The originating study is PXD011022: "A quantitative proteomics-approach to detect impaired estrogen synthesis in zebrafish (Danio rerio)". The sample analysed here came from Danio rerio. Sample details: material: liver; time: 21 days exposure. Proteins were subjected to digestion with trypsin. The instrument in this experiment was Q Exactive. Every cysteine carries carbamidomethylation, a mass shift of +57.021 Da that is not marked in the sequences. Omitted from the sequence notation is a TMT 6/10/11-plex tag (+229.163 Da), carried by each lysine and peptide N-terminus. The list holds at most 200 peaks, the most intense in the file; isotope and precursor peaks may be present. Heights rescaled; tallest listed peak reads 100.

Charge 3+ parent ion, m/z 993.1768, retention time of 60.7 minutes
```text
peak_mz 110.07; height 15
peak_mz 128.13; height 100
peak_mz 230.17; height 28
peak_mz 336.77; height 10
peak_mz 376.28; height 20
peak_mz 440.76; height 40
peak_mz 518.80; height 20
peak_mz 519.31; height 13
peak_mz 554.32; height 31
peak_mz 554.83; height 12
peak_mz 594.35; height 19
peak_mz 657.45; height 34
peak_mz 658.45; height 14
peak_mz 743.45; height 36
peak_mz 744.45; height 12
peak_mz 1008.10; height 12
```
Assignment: LLTGEHVGALAMSESNSGSDVVSMK
Confidence in the match: 90%
Chemical formula: C120[13C]8H215N31[15N]2O43S2; Calculated monoisotopic mass: 2976.5302 Da; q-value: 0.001; Neutral mass: 2976.509 Da; Residues whose order the peaks leave open: L1-E5, V7-G8, L10-V22, S23-M24
Fragment ions:
376.28 y1 +K
594.35 y3 +SM
743.45 b5
440.76 b6++ +H
518.80 b8++ +VG
554.32 b9++ +A
110.07 Imm-H
230.17 cleaved tag
128.13 reporter
519.31 b8++ isotope
554.83 b9++ isotope
744.45 b5 isotope